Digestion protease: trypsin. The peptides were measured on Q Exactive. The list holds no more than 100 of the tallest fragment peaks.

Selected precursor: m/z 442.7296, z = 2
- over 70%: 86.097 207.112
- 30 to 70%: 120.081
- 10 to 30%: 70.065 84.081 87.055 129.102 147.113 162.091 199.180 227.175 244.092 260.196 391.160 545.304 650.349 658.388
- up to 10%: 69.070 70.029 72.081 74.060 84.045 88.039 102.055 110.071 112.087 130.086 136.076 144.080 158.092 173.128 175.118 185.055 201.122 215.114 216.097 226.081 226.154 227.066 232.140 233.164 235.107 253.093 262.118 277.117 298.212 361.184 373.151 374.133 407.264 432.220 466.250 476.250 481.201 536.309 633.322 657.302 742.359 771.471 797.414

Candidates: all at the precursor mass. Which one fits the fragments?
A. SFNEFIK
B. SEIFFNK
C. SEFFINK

SFNEFIK, choice A. Ion types: b and y; matched: 7 for A, 2 for B and 2 for C.

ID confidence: confident
Assigned peaks: 147.113 is y1; 260.196 is y2; 407.264 is y3; 536.309 is y4; 650.349 is y5; 797.414 is y6; 235.107 is b2; 129.102 is y1-H2O; 130.086 is y1-NH3; 633.322 is y5-NH3; 207.112 is a2; 216.097 is internal-NE-CO; 226.081 is internal-NE-H2O; 244.092 is internal-NE; 262.118 is internal-FN; 277.117 is internal-EF; 373.151 is internal-FNE-H2O; 391.160 is internal-FNE; 84.045 is imm E-H2O; 84.081 is imm K-NH3; 86.097 is imm L/I; 87.055 is imm N; 102.055 is imm E; 120.081 is imm F
Likely also present: IILLAEGR, 2+, precursor 442.78. Ions: 175.118 is y1; 227.175 is b2; 232.140 is y2; 361.184 is y3; 432.220 is y4; 545.304 is y5; 658.388 is y6; 771.471 is y7